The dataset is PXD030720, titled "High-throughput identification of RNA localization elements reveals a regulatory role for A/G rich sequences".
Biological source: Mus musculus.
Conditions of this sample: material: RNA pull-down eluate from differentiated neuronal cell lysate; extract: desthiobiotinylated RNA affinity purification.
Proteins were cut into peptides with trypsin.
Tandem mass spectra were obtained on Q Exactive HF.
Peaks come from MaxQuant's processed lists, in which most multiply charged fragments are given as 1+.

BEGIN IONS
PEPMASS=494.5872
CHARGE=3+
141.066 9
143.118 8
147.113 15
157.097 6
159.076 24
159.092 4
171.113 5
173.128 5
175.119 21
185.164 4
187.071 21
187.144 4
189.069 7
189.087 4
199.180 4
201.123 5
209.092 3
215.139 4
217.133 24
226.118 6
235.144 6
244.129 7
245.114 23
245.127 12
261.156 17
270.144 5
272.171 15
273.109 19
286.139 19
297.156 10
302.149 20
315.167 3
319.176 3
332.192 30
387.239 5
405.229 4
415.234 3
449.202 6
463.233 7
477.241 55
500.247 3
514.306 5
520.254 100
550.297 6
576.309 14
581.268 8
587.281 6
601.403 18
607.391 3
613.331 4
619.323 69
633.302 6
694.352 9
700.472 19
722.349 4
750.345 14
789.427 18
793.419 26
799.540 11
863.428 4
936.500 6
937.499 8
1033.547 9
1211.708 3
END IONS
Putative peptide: GEVYPFGIVGMANK
Match confidence: 99%
PTMs: none | Precursor error: +0.9 ppm | Share of listed intensity explained: 55% | Cleavages seen: 12 of 13 | Species: Mus musculus
What each peak is:
- 143.118: internal GI-28
- 147.113: y_1
- 157.097: internal VG
- 159.076: a_2
- 171.113: internal GI
- 187.071: b_2
- 189.069: internal GM
- 217.133: internal PF-28
- 244.129: y_2-17
- 245.127: internal PF
- 261.156: y_2
- 286.139: b_3
- 302.149: internal PFG
- 315.167: y_3-17
- 332.192: y_3
- 415.234: internal PFGI
- 449.202: b_4
- 463.233: y_4
- 520.254: y_5
- 619.323: y_6
- 722.349: a_7
- 750.345: b_7
- 789.427: y_8
- 863.428: b_8
- 936.500: y_9
- 1033.547: y_10